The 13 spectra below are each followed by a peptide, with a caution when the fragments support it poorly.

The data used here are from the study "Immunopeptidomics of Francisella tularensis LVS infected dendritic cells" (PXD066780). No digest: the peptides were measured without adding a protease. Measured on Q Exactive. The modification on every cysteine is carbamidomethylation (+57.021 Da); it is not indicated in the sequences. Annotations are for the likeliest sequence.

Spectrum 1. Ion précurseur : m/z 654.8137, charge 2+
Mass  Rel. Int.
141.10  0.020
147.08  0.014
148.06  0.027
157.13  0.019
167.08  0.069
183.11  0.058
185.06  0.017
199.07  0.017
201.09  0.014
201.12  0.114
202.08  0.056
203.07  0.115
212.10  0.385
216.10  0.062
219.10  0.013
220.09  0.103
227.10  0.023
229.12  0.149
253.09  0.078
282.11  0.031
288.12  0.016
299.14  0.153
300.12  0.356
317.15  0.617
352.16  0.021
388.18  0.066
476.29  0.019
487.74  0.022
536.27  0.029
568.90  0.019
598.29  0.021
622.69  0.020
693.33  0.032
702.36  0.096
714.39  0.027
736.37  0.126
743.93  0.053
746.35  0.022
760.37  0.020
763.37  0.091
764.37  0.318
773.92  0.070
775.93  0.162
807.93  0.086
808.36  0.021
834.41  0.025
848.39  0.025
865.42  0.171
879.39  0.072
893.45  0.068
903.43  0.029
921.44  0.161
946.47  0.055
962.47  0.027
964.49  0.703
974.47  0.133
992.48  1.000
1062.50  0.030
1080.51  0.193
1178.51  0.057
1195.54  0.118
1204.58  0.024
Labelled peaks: y2 +NS (220.09), y3 +P (317.15), y4 +A (388.18), y7 +RAS (702.36), y8 +Y (865.42), y10 +SQ (1080.51), y11 +D (1195.54), b2 +LD (229.12), b6 (763.37), b7 +A (834.41), b8 +S (921.44), b9 +A (992.48), y2-H2O (202.08), y2-NH3 (203.07), y3-H2O (299.14), y3-NH3 (300.12), y8-NH3 (848.39), y10-H2O (1062.50), y11-NH3 (1178.51), b6-NH3 (746.35), b8-H2O (903.43), b9-H2O (974.47), b9-H2O(2+) (487.74), b10-H2O(2+) (536.27), a2 (201.12), a8 (893.45), a9 (964.49), internal-PN (212.10), internal-SQ (216.10)
Proposed peptides: {"LDSQYRASAPNS": "99%"}
Formula: C54H85N17O21; Monoisotopic mass: 1307.6106 Da; Precursor mass error: +1.7 ppm; Bonds covered: 9 of 11; Species: Mus musculus

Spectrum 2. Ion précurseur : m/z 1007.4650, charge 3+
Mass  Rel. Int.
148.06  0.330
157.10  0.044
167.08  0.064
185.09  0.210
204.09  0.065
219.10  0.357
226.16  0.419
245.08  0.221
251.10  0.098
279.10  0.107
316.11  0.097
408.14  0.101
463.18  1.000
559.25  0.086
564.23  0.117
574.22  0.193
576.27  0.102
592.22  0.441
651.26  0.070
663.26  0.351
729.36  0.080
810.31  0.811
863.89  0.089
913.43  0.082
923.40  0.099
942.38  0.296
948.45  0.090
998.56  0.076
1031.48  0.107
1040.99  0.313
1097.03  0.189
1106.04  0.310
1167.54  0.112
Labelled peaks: none
Proposed peptides: none found

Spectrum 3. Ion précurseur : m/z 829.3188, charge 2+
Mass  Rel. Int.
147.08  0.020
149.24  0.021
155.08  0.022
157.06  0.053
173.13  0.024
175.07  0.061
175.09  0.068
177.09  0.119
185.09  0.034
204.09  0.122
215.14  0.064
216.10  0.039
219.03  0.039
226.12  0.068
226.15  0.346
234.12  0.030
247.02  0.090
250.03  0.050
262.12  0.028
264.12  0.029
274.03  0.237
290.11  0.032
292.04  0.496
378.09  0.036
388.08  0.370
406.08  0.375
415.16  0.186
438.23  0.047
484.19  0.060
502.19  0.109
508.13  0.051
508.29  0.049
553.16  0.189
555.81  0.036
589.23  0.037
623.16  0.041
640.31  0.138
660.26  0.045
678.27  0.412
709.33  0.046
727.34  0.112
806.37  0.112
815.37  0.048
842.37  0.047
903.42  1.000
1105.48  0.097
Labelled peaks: none
Proposed peptides: no confident match

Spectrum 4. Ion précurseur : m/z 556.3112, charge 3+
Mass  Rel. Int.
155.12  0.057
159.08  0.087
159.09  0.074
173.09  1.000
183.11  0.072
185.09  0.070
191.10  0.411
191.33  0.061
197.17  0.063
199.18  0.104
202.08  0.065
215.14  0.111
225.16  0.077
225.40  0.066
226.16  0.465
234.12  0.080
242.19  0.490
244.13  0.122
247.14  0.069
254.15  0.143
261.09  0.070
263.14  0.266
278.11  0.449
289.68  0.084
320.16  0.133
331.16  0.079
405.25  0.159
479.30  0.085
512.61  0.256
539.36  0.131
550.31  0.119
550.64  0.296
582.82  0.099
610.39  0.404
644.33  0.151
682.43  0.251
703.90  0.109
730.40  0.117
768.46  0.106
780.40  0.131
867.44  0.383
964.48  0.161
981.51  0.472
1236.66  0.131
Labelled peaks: none
Proposed peptides: no peptide assigned

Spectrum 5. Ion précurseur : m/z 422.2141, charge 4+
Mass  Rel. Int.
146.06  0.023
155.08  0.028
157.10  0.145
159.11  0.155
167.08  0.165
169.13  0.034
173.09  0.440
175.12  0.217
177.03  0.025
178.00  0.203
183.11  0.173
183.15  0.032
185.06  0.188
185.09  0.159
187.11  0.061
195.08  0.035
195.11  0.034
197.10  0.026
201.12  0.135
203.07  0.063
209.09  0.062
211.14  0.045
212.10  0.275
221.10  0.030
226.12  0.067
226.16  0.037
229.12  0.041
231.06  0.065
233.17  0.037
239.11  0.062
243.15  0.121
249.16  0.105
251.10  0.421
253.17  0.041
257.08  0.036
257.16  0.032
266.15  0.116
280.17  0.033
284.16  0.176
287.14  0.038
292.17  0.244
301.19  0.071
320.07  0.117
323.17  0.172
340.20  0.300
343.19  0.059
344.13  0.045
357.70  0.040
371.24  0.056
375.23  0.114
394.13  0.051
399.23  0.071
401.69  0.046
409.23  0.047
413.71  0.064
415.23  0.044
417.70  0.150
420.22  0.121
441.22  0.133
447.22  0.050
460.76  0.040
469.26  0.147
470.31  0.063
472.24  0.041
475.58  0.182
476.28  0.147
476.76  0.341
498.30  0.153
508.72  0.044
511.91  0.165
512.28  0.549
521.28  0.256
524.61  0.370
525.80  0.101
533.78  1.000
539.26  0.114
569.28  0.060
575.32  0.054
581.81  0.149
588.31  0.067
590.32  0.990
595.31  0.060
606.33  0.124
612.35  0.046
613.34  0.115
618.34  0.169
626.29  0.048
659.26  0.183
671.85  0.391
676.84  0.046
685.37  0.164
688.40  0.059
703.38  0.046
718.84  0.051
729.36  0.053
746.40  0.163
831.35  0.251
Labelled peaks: y3 +HRE (441.22), y4 +Q (569.28), y8(2+) (476.76), y9(2+) +N (533.78), y10(2+) +L (590.32), y11(2+) +Y (671.85), y12(2+) +D (729.36), b2 +LD (229.12), y2-NH3 (287.14), y10-NH3(2+) (581.81), a2 (201.12), internal-DDY (394.13)
Proposed peptides: {"LDDYLNGRAVQHRE": "98%"}
Formula: C71H112N24O24; Monoisotopic mass: 1684.8281 Da; Precursor mass error: -0.5 ppm; Bonds covered: 7 of 13

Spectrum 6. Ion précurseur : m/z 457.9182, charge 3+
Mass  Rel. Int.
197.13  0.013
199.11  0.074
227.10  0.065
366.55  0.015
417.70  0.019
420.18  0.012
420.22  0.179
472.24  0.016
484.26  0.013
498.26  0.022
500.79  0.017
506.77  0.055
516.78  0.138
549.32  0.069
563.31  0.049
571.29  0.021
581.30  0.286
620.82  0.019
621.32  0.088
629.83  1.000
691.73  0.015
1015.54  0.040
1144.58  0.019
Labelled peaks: b2 +PE (227.10), a2 (199.11)
Proposed peptides: {"PEGISTNVTILDL": "50%", "IPEGISTNVTILD": "10%"}
Different peptides fit this precursor.

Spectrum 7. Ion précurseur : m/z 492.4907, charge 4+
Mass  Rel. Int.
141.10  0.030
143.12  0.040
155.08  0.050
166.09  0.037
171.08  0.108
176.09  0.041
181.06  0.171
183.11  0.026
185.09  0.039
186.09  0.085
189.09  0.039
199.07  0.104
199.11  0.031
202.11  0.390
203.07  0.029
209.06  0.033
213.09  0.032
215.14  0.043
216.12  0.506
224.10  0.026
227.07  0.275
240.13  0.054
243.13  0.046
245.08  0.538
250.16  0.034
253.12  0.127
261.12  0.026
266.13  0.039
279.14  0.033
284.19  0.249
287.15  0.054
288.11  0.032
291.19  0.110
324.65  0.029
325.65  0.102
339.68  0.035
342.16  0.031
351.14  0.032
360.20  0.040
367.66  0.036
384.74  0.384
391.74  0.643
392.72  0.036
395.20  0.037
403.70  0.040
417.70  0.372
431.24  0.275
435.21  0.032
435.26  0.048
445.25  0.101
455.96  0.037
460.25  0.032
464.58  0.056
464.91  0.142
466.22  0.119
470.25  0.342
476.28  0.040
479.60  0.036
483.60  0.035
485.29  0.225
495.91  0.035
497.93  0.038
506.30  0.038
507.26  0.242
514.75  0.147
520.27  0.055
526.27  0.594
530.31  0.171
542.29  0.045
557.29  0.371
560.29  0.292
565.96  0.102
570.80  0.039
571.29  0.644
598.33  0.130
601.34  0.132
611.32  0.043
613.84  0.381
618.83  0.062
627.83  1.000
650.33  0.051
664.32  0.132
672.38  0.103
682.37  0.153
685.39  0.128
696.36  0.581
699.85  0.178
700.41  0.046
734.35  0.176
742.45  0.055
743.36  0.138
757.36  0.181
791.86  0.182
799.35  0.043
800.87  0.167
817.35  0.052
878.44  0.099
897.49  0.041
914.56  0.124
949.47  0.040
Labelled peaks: none
Proposed peptides: no confident match

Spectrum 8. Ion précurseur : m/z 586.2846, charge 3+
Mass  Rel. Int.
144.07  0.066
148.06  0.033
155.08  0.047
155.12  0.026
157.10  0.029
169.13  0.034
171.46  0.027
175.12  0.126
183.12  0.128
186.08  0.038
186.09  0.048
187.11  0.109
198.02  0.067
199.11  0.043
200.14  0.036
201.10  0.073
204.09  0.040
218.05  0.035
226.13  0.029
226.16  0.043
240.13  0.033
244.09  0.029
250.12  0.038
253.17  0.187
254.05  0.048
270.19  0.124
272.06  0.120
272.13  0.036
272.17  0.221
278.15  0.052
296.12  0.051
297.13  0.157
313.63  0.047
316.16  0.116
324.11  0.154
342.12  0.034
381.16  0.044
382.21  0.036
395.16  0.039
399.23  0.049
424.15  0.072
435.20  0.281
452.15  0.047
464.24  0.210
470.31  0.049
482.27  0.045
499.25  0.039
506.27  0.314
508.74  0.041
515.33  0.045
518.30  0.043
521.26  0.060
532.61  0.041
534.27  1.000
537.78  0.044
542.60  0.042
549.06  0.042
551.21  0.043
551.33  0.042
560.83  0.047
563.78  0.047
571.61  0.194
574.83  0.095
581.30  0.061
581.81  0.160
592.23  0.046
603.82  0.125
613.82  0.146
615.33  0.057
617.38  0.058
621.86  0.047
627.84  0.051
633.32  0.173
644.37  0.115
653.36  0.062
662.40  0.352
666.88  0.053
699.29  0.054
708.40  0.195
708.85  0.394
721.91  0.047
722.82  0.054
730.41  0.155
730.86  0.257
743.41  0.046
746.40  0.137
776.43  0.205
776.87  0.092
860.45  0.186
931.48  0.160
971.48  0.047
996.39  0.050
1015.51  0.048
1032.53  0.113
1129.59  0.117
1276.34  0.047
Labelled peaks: none
Proposed peptides: unassigned

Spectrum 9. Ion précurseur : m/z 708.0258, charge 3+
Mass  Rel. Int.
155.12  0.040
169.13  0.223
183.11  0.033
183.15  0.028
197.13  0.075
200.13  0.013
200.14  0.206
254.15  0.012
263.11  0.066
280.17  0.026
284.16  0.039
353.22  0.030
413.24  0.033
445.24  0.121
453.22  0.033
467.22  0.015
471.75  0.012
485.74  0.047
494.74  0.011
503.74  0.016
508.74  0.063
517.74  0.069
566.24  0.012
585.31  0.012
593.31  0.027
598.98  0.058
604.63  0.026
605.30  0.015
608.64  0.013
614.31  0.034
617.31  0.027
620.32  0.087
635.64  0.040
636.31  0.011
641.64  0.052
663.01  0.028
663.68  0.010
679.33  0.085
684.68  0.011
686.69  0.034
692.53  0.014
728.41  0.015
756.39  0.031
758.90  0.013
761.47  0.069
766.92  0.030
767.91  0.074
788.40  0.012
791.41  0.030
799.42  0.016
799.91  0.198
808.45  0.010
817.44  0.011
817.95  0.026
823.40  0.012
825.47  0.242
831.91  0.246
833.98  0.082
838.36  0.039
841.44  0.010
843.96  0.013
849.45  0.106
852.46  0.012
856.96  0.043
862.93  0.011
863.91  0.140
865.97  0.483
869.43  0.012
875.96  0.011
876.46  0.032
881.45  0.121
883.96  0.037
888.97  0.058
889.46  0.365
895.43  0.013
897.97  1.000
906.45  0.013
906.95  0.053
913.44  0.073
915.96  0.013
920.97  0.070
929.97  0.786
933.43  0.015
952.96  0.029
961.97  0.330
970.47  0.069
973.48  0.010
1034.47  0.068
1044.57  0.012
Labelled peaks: none
Proposed peptides: no confident match

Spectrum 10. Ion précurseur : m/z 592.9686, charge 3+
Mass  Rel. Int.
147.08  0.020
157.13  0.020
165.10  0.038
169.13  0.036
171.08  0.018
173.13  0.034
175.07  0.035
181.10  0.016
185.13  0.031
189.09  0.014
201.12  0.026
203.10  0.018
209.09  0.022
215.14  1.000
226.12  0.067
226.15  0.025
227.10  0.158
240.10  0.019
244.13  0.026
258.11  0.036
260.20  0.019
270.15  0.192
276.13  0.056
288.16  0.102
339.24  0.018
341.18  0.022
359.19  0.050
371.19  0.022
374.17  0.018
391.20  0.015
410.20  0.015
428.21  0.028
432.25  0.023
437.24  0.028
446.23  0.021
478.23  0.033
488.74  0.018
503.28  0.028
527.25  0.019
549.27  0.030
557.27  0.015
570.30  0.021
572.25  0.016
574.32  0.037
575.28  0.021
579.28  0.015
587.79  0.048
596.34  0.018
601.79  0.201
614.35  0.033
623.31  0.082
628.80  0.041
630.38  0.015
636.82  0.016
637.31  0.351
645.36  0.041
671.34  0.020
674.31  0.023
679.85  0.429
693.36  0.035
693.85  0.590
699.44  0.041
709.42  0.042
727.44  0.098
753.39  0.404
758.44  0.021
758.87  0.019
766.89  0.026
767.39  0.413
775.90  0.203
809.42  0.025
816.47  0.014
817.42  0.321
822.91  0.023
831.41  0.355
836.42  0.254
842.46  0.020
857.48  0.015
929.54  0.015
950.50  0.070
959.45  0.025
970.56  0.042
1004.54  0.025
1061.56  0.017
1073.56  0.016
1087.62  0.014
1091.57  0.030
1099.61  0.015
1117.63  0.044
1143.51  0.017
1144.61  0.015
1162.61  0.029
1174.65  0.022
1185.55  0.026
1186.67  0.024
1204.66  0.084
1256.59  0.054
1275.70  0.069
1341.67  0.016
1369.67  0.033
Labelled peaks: none
Proposed peptides: unidentified

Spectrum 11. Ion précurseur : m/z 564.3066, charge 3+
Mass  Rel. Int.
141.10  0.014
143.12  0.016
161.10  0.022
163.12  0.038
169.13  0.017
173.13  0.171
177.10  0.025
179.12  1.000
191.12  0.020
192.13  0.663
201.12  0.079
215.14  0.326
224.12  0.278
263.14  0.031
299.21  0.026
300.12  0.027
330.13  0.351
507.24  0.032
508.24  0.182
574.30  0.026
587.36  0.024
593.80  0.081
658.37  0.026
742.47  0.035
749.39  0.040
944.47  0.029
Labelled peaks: none
Proposed peptides: unidentified

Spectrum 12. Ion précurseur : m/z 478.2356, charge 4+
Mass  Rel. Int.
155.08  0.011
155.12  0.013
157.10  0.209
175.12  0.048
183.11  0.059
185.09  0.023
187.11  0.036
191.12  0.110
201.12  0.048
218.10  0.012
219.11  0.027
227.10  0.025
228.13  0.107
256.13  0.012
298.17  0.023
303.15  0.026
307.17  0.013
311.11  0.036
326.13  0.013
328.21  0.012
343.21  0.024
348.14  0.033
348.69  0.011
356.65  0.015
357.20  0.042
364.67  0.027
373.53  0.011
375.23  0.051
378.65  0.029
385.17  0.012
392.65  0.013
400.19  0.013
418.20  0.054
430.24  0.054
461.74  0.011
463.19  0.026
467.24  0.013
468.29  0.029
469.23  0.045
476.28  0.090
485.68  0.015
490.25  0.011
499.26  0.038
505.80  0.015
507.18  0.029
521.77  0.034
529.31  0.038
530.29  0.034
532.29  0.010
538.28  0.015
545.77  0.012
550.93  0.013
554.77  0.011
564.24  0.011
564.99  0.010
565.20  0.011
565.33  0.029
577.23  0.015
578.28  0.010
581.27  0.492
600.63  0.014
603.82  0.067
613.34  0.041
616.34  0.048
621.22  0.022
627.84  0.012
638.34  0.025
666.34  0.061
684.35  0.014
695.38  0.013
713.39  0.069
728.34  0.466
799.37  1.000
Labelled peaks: y6 (581.27), b2 +PG (155.08), b9 (728.34), b10 +A (799.37), internal-AF-CO (191.12), internal-AF (219.11)
Proposed peptides: {"PGAAMATGAALAFGAAMATGTT": "60%"}

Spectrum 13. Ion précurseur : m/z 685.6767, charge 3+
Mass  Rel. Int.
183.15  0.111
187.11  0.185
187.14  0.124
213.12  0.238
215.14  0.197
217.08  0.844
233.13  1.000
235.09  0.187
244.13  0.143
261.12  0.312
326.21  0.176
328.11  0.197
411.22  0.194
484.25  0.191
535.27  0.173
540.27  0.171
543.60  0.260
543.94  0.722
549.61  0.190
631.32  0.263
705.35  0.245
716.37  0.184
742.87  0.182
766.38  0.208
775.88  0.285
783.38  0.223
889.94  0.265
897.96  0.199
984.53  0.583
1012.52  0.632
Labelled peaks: none
Proposed peptides: no peptide assigned